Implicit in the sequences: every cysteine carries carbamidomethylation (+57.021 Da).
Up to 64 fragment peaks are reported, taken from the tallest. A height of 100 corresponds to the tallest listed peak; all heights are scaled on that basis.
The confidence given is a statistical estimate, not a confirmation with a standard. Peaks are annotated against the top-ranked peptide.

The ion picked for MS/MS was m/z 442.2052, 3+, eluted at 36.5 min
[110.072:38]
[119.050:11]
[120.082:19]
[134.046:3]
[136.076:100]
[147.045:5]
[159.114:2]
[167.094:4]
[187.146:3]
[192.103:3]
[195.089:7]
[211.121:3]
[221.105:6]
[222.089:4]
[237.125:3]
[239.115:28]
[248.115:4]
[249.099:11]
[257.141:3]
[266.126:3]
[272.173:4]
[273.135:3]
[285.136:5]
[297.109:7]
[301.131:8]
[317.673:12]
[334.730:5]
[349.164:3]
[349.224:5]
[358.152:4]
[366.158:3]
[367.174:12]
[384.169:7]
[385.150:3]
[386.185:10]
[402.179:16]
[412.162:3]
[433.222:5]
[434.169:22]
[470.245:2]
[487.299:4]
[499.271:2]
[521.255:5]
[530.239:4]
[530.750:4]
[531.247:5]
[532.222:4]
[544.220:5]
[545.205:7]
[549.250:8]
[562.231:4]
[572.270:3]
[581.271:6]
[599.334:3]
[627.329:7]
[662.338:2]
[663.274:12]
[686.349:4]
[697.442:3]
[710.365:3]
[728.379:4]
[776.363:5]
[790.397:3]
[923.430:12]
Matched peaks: y1 = 134.05; y2 = 297.11; y3 = 434.17; y4 = 562.23; y5 = 663.27; y6 = 776.36; y7 = 923.43; y8^2 = 530.75; y9^2 = 581.27; b3 = 402.18; b4 = 549.25; b5 = 662.34; y4-H2O = 544.22; y4-NH3 = 545.21; y9-H2O^2 = 572.27; b3-H2O = 384.17; b4-H2O^2 = 266.13; a2 = 237.13; a4 = 521.26; internal TH-CO = 211.12; internal TH-H2O = 221.11; internal TH = 239.12; internal HF-CO = 257.14; internal HY-CO = 273.14; internal HF = 285.14; internal HY = 301.13; internal TQH-H2O = 349.16; internal TQH = 367.17; internal THF = 386.19; internal THFL = 499.27; internal TQHY = 530.24; immonium H = 110.07; immonium F = 120.08; immonium Y = 136.08; y8^2+i = 531.25
Best hit: YTHFLTQHYD
Match confidence: secure
Elemental formula: C62H81N15O18; Theoretical neutral mass: 1323.5884 Da; Precursor mass error: +4.0 ppm; Bond coverage: 9 of 9; Measured neutral mass: 1323.594 Da; Stretches of unproven order: none

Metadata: Biological source: Homo sapiens. Fragmentation by HCD.